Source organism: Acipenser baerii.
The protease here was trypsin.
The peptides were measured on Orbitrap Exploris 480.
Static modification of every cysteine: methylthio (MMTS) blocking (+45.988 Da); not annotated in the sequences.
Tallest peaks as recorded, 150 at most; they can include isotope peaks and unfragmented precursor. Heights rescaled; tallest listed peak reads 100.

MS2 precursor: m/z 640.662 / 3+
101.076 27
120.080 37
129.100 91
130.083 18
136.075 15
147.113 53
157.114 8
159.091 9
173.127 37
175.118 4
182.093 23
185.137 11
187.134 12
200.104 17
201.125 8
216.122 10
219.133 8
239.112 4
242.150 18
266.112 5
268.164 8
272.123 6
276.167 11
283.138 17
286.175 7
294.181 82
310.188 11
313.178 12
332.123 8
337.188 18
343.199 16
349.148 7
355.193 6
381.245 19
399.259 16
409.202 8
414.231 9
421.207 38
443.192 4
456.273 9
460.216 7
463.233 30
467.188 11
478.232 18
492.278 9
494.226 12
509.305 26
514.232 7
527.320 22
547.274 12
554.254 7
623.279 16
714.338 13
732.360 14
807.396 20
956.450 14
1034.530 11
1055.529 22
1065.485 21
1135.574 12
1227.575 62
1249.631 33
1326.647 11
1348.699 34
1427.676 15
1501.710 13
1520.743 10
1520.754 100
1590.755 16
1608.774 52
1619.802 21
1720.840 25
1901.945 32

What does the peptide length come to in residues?
Length: 18 residues.

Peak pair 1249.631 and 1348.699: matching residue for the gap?
The separation is 99.068, consistent with valine (V) at residue mass 99.068.

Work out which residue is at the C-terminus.
That is lysine (K).

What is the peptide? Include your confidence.
QATVGDVNTARPGMLDFK
Confidence: 0.99
Next best: none close

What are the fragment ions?
F immonium 120.080 | y1-H2O 129.100 | y1-NH3 130.083 | y1 147.113 | b2-H2O 182.093 | b2 200.104 | internal VGD 272.123 | y2-H2O 276.167 | b3-H2O 283.138 | y2 294.181 | y3 409.202 | b6-H2O 554.254 | y13^2 732.360 | y7 807.396 | y9 1034.530 | y10 1135.574 | y11 1249.631 | y12 1348.699 | y14 1520.754 | b16-H2O 1608.774 | y15 1619.802 | y16 1720.840

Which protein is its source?
Voltage-dependent calcium channel gamma-like subunit (EOD39_1175, A0A444UFM3, Acipenser ruthenus), residues 126 to 143; number of other genes with the same peptide: 2.